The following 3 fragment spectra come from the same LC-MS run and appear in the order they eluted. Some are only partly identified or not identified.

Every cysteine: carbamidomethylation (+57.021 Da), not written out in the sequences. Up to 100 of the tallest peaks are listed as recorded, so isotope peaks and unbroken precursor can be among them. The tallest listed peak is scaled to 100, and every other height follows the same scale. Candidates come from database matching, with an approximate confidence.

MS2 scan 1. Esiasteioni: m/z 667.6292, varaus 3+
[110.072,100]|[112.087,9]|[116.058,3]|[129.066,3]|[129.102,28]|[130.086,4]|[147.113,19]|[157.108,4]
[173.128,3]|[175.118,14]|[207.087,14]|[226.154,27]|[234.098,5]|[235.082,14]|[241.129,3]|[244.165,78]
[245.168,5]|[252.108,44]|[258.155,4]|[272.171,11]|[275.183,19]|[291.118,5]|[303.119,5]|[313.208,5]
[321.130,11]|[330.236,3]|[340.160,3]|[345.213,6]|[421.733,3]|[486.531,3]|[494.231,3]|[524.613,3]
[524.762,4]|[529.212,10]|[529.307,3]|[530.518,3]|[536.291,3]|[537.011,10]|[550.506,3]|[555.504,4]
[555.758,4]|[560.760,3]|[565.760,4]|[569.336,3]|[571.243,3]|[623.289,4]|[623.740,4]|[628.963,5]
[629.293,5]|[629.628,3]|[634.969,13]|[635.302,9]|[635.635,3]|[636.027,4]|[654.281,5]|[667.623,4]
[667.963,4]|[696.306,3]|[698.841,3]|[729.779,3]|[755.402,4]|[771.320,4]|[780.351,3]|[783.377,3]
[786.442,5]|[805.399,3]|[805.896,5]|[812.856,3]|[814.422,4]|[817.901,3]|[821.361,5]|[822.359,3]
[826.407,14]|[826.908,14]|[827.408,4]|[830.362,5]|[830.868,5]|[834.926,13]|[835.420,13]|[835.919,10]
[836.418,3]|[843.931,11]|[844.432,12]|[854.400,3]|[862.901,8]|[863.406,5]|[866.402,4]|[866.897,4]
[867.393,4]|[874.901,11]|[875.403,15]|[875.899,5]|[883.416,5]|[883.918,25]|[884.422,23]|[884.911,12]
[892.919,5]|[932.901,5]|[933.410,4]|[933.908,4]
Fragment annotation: 147.113 (y1 +K), 244.165 (y2 +P), 345.213 (y3 +T), 755.402 (y7), 252.108 (b2 +HN), 623.740 (b10++), 129.102 (y1-H2O), 130.086 (y1-NH3), 226.154 (y2-H2O), 783.377 (y14-NH3++), 883.416 (y16-H3PO4++), 234.098 (b2-H2O), 235.082 (b2-NH3), 321.130 (b3-H3PO4), 830.362 (b15-H3PO4++), 634.969 (parent-H3PO4+++), 667.623 (parent+++), 340.160 (internal-PNQ), 110.072 (imm(H)), 112.087 (imm(R-NH3)), 245.168 (y2 isotope), 635.302 (parent-H3PO4+++ isotope), 635.635 (parent-H3PO4+++ 2nd isotope), 667.963 (parent+++ isotope), 830.868 (b15-H3PO4++ isotope)
Match: HNS(+79.97)WSSSSRHPNQATPK
Assignment confidence: 80%
Lower-ranked matches: HNSWSSSS(+79.97)RHPNQATPK (5%); HNSWS(+79.97)SSSRHPNQATPK (5%)
The fragments leave the site open.
Observed mass: 1999.866 Da

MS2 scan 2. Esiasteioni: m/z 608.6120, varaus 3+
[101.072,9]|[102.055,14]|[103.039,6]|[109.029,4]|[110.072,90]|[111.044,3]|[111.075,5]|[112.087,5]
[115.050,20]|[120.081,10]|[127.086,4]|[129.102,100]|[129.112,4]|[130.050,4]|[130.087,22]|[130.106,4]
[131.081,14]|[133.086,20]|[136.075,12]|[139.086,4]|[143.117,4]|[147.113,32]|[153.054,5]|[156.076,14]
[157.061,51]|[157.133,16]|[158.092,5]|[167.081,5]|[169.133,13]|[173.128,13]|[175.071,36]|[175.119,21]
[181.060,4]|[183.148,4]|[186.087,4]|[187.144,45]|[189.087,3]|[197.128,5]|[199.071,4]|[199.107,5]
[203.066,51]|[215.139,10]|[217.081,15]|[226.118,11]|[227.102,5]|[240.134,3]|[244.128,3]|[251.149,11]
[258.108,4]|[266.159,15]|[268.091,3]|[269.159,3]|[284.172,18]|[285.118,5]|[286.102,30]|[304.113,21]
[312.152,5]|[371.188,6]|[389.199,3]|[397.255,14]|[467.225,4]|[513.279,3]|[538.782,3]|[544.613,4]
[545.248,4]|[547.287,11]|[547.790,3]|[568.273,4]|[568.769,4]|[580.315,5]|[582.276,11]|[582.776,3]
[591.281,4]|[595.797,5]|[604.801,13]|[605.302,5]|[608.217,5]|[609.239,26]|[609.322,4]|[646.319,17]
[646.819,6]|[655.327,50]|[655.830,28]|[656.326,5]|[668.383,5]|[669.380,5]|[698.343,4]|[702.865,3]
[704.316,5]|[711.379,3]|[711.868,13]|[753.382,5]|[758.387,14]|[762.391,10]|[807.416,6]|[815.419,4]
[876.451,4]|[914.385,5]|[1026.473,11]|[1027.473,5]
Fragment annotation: 147.113 (y1 +K), 284.172 (y2 +H), 397.255 (y3 +L), 668.383 (y5 +RD), 704.316 (y11++), 203.066 (b2 +SD), 304.113 (b3 +T), 129.102 (y1-H2O), 130.087 (y1-NH3), 266.159 (y2-H2O), 547.287 (y9-H3PO4++), 604.801 (y10-H3PO4++), 655.327 (y11-H3PO4++), 711.868 (y12-H3PO4++), 762.391 (y13-H3PO4++), 286.102 (b3-H2O), 175.071 (a2), 513.279 (internal-QIDR), 101.072 (imm(Q)), 110.072 (imm(H)), 112.087 (imm(R-NH3)), 129.112 (imm(R)), 111.075 (imm(H) isotope), 547.790 (y9-H3PO4++ isotope), 605.302 (y10-H3PO4++ isotope), 655.830 (y11-H3PO4++ isotope), 656.326 (y11-H3PO4++ 2nd isotope)
Match: SDTLTDS(+79.97)QIDRDLHK
Assignment confidence: 98%
Precursor error: +2.4 ppm | Observed mass: 1822.814 Da | Stretches of unproven order: S1-D2, T5-D10, R11-D12

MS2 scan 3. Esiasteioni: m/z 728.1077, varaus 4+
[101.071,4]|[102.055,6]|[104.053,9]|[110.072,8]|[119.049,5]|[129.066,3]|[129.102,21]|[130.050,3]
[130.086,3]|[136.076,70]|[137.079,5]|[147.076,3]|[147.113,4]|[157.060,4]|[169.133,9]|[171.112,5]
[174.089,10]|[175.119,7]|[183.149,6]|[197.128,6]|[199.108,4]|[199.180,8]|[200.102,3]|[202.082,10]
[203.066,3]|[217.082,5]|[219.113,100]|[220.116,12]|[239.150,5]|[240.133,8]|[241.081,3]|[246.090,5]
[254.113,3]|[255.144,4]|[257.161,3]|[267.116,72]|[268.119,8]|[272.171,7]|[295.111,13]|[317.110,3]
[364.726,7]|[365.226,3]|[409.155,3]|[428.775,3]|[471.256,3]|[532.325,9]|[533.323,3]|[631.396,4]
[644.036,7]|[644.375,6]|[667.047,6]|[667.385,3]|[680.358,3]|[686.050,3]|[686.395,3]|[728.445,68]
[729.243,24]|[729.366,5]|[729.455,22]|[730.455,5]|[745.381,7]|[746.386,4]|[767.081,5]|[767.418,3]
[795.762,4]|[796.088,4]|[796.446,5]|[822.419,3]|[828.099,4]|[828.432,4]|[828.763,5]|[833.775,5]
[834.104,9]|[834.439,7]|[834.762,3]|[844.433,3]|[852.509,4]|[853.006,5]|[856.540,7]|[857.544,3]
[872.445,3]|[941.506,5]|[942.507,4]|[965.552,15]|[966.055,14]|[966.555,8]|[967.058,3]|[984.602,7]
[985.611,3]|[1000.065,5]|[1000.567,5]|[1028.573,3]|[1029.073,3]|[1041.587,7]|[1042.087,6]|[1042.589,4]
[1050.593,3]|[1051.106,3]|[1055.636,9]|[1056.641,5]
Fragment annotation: 175.119 (y1 +R), 272.171 (y2 +P), 532.325 (y4 +FL), 631.396 (y5 +V), 364.726 (y6++ +P), 856.540 (y7 +K), 428.775 (y7++), 984.602 (y8 +Q), 1055.636 (y9 +A), 852.509 (y14++), 965.552 (y16++ +PE), 644.036 (y16+++), 767.081 (y19+++ +TTS(+79.97)), 872.445 (y22+++ +NSD), 295.111 (b2 +YM), 409.155 (b3 +N), 255.144 (y2-NH3), 1000.065 (y17-H3PO4++), 1050.593 (y18-H3PO4++), 267.116 (a2), 169.133 (internal-PV-CO), 174.089 (internal-NS-CO), 197.128 (internal-PV), 200.102 (internal-AQ), 202.082 (internal-NS), 203.066 (internal-SD), 217.082 (internal-DT), 246.090 (internal-MN), 257.161 (internal-QK), 317.110 (internal-NSD), 101.071 (imm(Q)), 102.055 (imm(E)), 104.053 (imm(M)), 110.072 (imm(H)), 136.076 (imm(Y)), 137.079 (imm(Y) isotope), 268.119 (a2 isotope), 365.226 (y6++ isotope), 644.375 (y16+++ isotope), 767.418 (y19+++ isotope), 853.006 (y14++ isotope), 857.544 (y7 isotope), 966.055 (y16++ isotope), 966.555 (y16++ 2nd isotope), 967.058 (y16++ 3rd isotope), 985.611 (y8 isotope), 1000.567 (y17-H3PO4++ isotope), 1056.641 (y9 isotope)
Match: YMNSDTTS(+79.97)PELREHLAQKPVFLPR
Assignment confidence: 95%
Precursor error: +2.5 ppm | Observed mass: 2908.402 Da | Stretches of unproven order: Y1-M2, S4-D5, T6-S8, P9-E10, L11-L15, F21-L22

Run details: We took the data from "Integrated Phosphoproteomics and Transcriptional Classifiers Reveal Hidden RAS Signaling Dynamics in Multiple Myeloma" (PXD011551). Organism of origin: Homo sapiens. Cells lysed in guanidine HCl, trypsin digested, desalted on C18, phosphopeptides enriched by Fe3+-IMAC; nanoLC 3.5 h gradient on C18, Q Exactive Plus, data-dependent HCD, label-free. The sample: health: multiple myeloma; strain: AMO-1; extract: phosphopeptide enrichment (Fe3+-IMAC). The proteins underwent trypsin digestion. Mass spectrometer Q Exactive Plus, fragmentation HCD.